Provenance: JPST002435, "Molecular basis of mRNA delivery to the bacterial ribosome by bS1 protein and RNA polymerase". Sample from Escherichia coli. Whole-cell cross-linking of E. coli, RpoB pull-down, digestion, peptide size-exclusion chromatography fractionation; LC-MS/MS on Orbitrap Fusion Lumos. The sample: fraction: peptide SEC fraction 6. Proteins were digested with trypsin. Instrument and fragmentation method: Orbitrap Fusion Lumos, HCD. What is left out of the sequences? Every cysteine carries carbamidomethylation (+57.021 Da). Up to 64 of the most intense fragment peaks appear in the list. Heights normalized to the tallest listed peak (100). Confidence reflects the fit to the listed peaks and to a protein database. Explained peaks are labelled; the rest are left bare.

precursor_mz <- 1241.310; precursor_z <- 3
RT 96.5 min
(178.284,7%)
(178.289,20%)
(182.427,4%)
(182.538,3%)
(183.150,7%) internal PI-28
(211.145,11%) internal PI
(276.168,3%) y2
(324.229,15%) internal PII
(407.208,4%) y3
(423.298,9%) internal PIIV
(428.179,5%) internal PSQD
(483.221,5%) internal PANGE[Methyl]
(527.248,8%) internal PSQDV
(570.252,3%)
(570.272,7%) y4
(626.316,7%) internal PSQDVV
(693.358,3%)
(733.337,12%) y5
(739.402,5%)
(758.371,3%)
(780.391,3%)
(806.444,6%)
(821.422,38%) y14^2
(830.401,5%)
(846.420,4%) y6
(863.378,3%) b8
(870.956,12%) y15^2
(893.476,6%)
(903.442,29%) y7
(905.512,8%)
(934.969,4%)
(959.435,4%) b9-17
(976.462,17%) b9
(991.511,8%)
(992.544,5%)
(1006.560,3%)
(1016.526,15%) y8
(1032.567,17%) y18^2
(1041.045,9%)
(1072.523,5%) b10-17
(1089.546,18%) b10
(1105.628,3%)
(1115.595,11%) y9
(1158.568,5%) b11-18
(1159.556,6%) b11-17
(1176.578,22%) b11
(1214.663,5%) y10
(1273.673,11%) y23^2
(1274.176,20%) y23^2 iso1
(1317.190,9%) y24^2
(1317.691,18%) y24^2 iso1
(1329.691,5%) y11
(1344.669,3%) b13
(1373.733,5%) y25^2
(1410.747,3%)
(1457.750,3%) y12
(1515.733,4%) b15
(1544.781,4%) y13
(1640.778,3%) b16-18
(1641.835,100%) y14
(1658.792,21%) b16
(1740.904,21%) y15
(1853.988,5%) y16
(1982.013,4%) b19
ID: ALMMSTNNILSPANGE[Methyl]PIIVPSQDVVLGLYYMTR - highly likely
Chemical formula: C165H269N41O50S3
Intensity explained: 83%
Cleavages seen: 22 of 33
Protein's organism: Escherichia coli